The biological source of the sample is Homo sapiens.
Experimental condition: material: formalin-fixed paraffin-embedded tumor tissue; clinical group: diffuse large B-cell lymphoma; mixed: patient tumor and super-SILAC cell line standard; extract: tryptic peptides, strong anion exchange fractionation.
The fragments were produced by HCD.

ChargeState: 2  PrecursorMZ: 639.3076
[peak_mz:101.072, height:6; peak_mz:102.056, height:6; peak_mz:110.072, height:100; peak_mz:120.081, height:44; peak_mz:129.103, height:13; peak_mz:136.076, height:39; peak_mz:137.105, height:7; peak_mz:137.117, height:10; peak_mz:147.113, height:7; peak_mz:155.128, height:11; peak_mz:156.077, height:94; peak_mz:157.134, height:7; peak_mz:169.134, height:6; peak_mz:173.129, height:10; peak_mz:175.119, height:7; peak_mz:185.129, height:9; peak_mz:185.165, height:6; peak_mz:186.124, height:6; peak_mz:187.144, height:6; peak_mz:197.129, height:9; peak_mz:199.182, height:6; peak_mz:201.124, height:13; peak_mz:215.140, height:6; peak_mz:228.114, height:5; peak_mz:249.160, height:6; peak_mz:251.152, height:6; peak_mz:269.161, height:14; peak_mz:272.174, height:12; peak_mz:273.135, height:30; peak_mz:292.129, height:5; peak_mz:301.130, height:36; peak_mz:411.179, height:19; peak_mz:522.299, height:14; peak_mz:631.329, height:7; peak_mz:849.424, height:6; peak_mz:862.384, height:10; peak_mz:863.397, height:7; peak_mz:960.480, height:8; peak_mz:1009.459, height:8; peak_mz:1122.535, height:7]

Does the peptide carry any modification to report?
Modifications to report: none.

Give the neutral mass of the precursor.
1276.601 Da, obtained as 2 × (m/z − 1.00728).

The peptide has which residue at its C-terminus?
Histidine, written H.

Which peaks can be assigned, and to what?
156.077 y1; 269.161 y2; 631.329 y6; 849.424 y8; 301.130 b2; 862.384 b8; 1009.459 b9; 1122.535 b10; 251.152 y2-H2O; 411.179 b3-H2O; 273.135 a2; 292.129 internal-YQ; 101.072 imm(Q); 110.072 imm(H); 120.081 imm(F); 136.076 imm(Y)

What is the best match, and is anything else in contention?
HYQFASGAFLH 0.99